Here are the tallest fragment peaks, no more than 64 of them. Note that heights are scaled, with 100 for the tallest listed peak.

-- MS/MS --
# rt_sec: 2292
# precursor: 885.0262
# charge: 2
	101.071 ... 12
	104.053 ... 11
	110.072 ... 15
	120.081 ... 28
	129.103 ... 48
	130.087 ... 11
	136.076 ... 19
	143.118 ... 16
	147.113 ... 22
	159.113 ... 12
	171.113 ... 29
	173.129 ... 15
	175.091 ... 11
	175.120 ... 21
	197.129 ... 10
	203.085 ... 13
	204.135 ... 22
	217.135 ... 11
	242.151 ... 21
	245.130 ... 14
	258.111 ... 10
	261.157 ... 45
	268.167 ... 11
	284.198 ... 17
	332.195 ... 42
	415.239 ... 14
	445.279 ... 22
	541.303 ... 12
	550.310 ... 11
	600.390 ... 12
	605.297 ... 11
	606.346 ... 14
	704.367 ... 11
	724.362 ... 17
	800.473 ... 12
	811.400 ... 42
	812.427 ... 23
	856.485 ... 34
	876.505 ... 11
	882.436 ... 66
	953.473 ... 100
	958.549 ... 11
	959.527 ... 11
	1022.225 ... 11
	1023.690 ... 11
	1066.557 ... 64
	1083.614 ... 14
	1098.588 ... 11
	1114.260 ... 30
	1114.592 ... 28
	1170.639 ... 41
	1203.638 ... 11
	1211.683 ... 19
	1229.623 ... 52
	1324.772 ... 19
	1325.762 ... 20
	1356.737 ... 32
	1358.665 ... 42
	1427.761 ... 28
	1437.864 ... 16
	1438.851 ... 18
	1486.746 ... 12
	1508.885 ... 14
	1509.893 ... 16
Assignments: 129.10 y1-18 | 261.16 y3 | 332.20 y4 | 171.11 b2 | 120.08 imm F | 204.14 y2 | 147.11 y1 | 445.28 y5 | 242.15 internal-LAG | 1324.77 b12 | 1211.68 b11 | 284.20 b3 | 1437.86 b13 | 1509.89 b14 isotope | 143.12 a2 | 1508.89 b14 | 606.35 b11^2+ | 876.51 precursor-17^2+ | 130.09 y1-17
Sequence: VALEAFDRPVLLLAGGK, probability 99%
Chemical formula: C82H137N21O22; Matched intensity: 30%; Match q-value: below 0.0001; From protein: UDP-N-acetylmuramoylalanine--D-glutamate ligase (murD, Q728U6); Location: 324-340; Species: Nitratidesulfovibrio vulgaris
Probable co-eluting peptide: FPVAWSNIGFVHLQR, charge 2, m/z 885.98; its peaks: 175.12 y1 | 245.13 b2 | 415.24 b4 | 856.49 y7 | 1083.61 y9 | 1170.64 y10 | 1427.76 y12

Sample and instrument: The study's record names Nitratidesulfovibrio vulgaris str. Hildenborough and Methanococcus maripaludis S2. Sample conditions: material: whole cells; medium: CCMA medium, anaerobic, 37 °C; time: stationary phase. The proteins underwent trypsin digestion. Fragmentation: HCD; instrument: Orbitrap Exploris 480.